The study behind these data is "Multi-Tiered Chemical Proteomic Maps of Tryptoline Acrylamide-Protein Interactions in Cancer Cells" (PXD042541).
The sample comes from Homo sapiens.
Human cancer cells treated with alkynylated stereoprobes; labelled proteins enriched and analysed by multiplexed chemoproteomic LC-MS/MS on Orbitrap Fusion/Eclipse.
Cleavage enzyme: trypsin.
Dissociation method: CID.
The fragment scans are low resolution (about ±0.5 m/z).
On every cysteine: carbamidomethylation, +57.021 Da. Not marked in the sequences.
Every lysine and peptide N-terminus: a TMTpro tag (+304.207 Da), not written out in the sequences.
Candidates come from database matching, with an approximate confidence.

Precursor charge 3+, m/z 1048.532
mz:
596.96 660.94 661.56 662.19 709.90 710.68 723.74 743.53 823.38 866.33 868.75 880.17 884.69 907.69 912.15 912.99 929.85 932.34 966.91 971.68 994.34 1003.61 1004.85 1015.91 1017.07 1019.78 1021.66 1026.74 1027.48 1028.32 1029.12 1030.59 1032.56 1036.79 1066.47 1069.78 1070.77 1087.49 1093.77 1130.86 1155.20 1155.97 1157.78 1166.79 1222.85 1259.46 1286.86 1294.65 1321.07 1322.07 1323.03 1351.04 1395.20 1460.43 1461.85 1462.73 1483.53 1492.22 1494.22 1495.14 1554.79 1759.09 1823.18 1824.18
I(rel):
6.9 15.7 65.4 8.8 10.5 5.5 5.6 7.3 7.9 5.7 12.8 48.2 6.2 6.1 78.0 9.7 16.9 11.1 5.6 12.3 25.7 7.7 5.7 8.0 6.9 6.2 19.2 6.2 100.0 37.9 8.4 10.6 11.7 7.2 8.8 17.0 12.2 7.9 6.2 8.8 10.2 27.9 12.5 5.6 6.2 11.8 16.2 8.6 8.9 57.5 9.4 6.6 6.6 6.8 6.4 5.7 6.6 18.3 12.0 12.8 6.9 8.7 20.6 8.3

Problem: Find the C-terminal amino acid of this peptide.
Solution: R, that is, arginine.

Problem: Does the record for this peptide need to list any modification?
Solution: Yes, this peptide carries oxidation on M20.

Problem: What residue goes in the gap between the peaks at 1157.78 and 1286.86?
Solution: Observed difference: 129.08. Matching residue: glutamate (E). Residue mass: 129.04.

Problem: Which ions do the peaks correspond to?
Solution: y8 = 884.69, y9 = 971.68, y10 = 1157.78, y11 = 1286.86, y16 = 1823.18, y16(2+) = 912.15, b2 = 868.75, b6 = 1322.07, b6(2+) = 661.56, b9(2+) = 823.38, b10 = 1759.09, b10(2+) = 880.17, b11(2+) = 929.85, b12(2+) = 994.34, b13(2+) = 1087.49, b14(2+) = 1130.86, b17(2+) = 1259.46, b6 13C = 1323.03, y16 13C = 1824.18

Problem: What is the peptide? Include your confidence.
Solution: MKPNIEPPENVEWSGAEASM[+15.9949]FR
Confidence: confident, 99%

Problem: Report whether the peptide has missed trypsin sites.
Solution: Missed sites: 0.

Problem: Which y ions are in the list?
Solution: y8, y9, y10, y11 and y16.

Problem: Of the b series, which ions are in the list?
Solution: b2, b6, b9, b10, b11, b12, b13, b14 and b17.